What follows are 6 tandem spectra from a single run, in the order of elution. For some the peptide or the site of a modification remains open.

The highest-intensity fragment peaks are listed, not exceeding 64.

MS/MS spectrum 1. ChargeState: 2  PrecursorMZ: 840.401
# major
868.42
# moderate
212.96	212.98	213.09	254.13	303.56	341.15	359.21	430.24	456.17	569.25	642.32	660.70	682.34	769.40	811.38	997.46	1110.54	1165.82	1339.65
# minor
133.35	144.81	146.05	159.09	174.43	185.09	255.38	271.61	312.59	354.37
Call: DPQDLLEPEPDAPRS isolated at M+1 [confident, 99%]
Calculated monoisotopic mass: 1677.7846 Da | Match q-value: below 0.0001 | Source protein: Protein phosphatase 1F (PPM1F, E1BF95) | Observed mass: 1678.787 Da (M+1 peak) | Residues the ladder does not order: D1-P2, P8-E9, P10-D11, P13-S15
Peak annotations: a2 at 185.09, b2 at 213.09, b3 at 341.15, y3 at 359.21, y4 at 430.24, b4 at 456.17, b5 at 569.25, y6 at 642.32, b6 at 682.34, b7 at 811.38, y8 at 868.42, y9 at 997.46, y10 at 1110.54

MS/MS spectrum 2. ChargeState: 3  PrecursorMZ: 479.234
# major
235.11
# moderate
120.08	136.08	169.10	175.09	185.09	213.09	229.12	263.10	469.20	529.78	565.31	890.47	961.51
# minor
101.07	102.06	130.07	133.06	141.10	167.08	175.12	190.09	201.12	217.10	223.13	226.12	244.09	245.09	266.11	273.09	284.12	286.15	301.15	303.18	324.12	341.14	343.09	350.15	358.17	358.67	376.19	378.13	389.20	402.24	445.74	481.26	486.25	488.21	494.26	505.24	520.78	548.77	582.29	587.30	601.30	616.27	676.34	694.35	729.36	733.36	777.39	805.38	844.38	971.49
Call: DFDPALT[Dehydrated]EYVQR [likely, 75%] or DFDPALTE[Dehydrated]YVQR [unlikely, 15%]
Positional isomers that this scan does not fully resolve.
Observed mass: 1434.680 Da
Peak annotations under the best match: imm(Q) at 101.07, imm(E) at 102.06, imm(F) at 120.08, imm(Y) at 136.08, internal PA-CO at 141.10, internal PA at 169.10, y1 at 175.12, internal DP-CO at 185.09, internal DP at 213.09, a2 at 235.11, b2-H2O at 245.09, b2 at 263.10, internal DPA at 284.12, y2-NH3 at 286.15, y2 at 303.18, b3 at 378.13, y6(2+) at 389.20, y3 at 402.24, y7(2+) at 445.74, y8(2+) at 481.26, internal PALT[Dehydrated]E at 494.26, y9-H2O(2+) at 520.78, y9(2+) at 529.78, y4 at 565.31, y10(2+) at 587.30, y5-H2O at 676.34, y5 at 694.35, y6 at 777.39, y7 at 890.47, y8 at 961.51

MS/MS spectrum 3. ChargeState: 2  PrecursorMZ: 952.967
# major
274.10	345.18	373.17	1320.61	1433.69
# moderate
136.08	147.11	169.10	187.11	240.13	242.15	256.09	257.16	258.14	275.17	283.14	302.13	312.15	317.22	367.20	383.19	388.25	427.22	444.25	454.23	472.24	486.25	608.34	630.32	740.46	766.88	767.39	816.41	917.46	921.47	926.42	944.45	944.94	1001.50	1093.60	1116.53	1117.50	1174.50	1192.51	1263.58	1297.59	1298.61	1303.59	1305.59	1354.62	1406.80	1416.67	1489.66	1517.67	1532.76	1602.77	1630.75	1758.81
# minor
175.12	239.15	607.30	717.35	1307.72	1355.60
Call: ASDVVLGFDELEGYLQK with a sodium ion in place of a proton (+21.982 Da) (unlocalised) [probable, 90%]
Source protein: Galactose mutarotase (GALM, Q5EA79) | Observed mass: 1903.919 Da
Peak annotations: imm(Y) at 136.08, y1 at 147.11, internal LQ at 242.15, b3-H2O at 256.09, y2-H2O at 257.16, y2-NH3 at 258.14, b3 at 274.10, y2 at 275.17, internal SDV at 302.13, a4 at 345.18, b4 at 373.17, y3 at 388.25, a5 at 444.25, b5-H2O at 454.23, b5 at 472.24, y5 at 608.34, y12(2+) at 717.35, y13(2+) at 766.88, y13(2+)+i at 767.39, y14(2+) at 816.41, b9 at 926.42, precursor-NH3(2+) at 944.45, y10 at 1263.58, b12 at 1297.59, y11-NH3 at 1303.59, y11 at 1320.61, b13 at 1354.62, y12-NH3 at 1416.67, y12 at 1433.69, b14 at 1517.67, y13 at 1532.76, a15 at 1602.77, b15 at 1630.75, b16 at 1758.81

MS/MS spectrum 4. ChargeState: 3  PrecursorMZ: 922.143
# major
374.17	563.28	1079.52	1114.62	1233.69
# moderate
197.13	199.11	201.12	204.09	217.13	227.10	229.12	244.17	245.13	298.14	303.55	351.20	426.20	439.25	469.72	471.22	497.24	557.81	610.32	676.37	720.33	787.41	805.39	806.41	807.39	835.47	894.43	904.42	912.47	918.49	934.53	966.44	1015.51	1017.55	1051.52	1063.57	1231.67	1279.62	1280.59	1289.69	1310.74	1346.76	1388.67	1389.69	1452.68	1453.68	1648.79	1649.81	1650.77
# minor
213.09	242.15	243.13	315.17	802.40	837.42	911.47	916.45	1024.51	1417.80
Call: YGIRDDM[Oxidation]VLPFEPVPVIEIPDFGK isolated at M+2 [probable, 90%]
Calculated monoisotopic mass: 2761.4037 Da | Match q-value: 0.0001 | Source protein: Leucine--tRNA ligase, cytoplasmic (LARS1, A0A3S5ZPT9) | Observed mass: 2763.407 Da (M+2 peak) | Residues the ladder does not order: Y1-D6, M7-V8, P10-E12, P13-V14, P15-V16, I17-E18, P20-D21, F22-K24
Peak annotations: y3 at 351.20, internal PFE at 374.17, internal PVIE at 439.25, internal PFEP at 471.22, y10(2+) at 557.81, y5 at 563.28, y6 at 676.37, b6 at 720.33, y8 at 918.49, b8 at 966.44, a9 at 1051.52, b9 at 1079.52, y10 at 1114.62, y12 at 1310.74, b12 at 1452.68, b12+i at 1453.68, b14 at 1648.79

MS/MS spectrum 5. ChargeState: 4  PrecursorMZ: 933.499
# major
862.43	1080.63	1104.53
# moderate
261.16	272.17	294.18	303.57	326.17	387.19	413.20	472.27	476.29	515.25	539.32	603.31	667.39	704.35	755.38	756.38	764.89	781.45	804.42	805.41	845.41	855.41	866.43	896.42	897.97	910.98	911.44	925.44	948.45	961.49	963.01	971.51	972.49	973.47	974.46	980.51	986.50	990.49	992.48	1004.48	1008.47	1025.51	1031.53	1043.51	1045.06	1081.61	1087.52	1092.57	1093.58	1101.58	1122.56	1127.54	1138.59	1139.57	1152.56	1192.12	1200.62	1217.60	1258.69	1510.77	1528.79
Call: KLHLVNFVEPVGLNYSMFIPTLLNQGTTAQQEK isolated at M+1 [probable, 90%]
Calculated monoisotopic mass: 3728.9600 Da | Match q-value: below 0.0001 | Source protein: Peroxisomal acyl-coenzyme A oxidase 1 (ACOX1, Q3SZP5) | Observed mass: 3729.967 Da (M+1 peak) | Residues the ladder does not order: K1-V8, P10-G12, L13-M17, P20-T21, A29-K33
Peak annotations: internal FI at 261.16, internal VEP at 326.17, y3-NH3 at 387.19, b8(2+) at 476.29, y4-NH3 at 515.25, internal PTLLN at 539.32, y5 at 603.31, b12(2+) at 667.39, y6 at 704.35, y14-NH3(2+) at 756.38, y14(2+) at 764.89, y7 at 805.41, y8-NH3 at 845.41, y8 at 862.43, b17-NH3(2+) at 963.01, b17(2+) at 971.51, y9-H2O at 972.49, y9-NH3 at 973.47, y9 at 990.49, b18(2+) at 1045.06, b9 at 1080.63, y10-NH3 at 1087.52, b19-H2O(2+) at 1092.57, b19(2+) at 1101.58, y10 at 1104.53, b21-NH3(2+) at 1192.12, b21(2+) at 1200.62, y11 at 1217.60, y14-H2O at 1510.77, y14 at 1528.79

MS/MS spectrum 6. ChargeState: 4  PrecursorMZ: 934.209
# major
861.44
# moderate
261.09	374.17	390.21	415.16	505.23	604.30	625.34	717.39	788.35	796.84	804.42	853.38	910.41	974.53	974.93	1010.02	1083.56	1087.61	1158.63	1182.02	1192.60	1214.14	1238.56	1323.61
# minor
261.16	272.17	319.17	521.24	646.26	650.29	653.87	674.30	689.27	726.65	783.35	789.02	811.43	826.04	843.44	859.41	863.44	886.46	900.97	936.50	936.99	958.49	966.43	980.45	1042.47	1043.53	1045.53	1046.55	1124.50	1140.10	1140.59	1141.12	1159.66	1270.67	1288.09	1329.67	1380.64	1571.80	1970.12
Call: C[Propionamide]RDQDFHSGTFGGILNEPMADLVALLGSLVDASGR isolated at M+1 [confident, 99%]
Calculated monoisotopic mass: 3731.8036 Da | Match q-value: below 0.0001 | Source protein: Carnosine dipeptidase 1 (CNDP1, F1MWP9) | Observed mass: 3732.807 Da (M+1 peak) | Residues the ladder does not order: C1-D5, F6-I14, P18-A20, S33-R35
Peak annotations: y3 at 319.17, y4 at 390.21, internal PMAD at 415.16, y5 at 505.23, y6 at 604.30, b17(3+) at 650.29, b5 at 689.27, y7 at 717.39, b21(3+) at 788.35, b14(2+) at 796.84, y8 at 804.42, b22(3+) at 826.04, y9-H2O at 843.44, b15(2+) at 853.38, y9 at 861.44, b16(2+) at 910.41, b17-NH3(2+) at 966.43, y10 at 974.53, b17(2+) at 974.93, y11 at 1087.61, b20(2+) at 1124.50, y12 at 1158.63, b21(2+) at 1182.02, b22(2+) at 1238.56, b23(2+) at 1288.09, b24(2+) at 1323.61, y31-NH3(2+) at 1571.80

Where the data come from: Source species: Bos taurus. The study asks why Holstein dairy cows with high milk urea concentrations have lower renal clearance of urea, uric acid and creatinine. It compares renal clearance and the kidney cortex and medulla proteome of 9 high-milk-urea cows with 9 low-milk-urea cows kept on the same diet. Experimental condition: strain: German Holstein; material: kidney cortex and medulla; medium: total mixed ration, 15% crude protein. Peptides were generated by digestion with trypsin. Analysis was carried out on Q Exactive HF.